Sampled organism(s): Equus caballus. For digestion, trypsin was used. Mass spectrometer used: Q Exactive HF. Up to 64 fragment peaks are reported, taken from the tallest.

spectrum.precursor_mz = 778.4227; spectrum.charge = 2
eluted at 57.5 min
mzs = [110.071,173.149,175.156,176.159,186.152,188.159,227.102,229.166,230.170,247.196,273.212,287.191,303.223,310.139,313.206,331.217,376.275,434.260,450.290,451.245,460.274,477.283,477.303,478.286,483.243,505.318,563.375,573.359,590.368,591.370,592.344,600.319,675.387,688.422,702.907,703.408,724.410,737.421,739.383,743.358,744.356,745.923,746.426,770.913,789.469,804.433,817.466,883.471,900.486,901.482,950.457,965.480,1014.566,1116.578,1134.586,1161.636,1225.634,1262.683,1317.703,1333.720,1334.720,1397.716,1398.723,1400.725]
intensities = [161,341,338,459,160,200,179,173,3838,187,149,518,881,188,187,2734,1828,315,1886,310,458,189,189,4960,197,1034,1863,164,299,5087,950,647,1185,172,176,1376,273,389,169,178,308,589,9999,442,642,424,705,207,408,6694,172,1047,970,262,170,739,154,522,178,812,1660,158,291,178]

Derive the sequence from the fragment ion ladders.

The neutral mass of the precursor (m/z 778.4227, 2+) is 1554.831 Da.

From the C-terminus, the y series, with water plus one proton (19.018) as its origin:
y1 376.275: +357.257 = K(+229.16)
y2 505.318: +129.043 = E
y3 592.344: +87.026 = S
y4 739.383: +147.039 = M(+15.99)
y6 965.480: +226.097 = a mass that would fit E + P
y8 1225.634: +260.154 = a mass that would fit F + L/I
Subtracting the last y ion from MH+: 330.20 = T with the terminal +229.16

b ladder from the N-terminus, baseline proton = 1.007:
b1 331.217: +330.210 = T with the terminal +229.16
b2 478.286: +147.069 = F
b3 591.370: +113.084 = L/I
b4 688.422: +97.052 = P
b5 817.466: +129.044 = E

The peptide in the match is [TMT6plex]-TFLPEM[Oxidation]SEK[TMT6plex], at 1554.837 Da by calculation. Caveat: nothing in these steps tells L from I.

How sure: almost certain
Peak identities:
376.275 y1
505.318 y2
592.344 y3
739.383 y4
965.480 y6
483.243 y6++
1225.634 y8
331.217 b1
478.286 b2
591.370 b3
688.422 b4
817.466 b5
675.387 y4-CH4SO
804.433 y5-CH4SO
901.482 y6-CH4SO
451.245 y6-CH4SO++
1014.566 y7-CH4SO
1161.636 y8-CH4SO
460.274 b2-H2O
573.359 b3-H2O
1116.578 b8-CH4SO
303.223 a1
450.290 a2
563.375 a3
789.469 a5
746.426 prec-CH4SO++
230.170 intact tag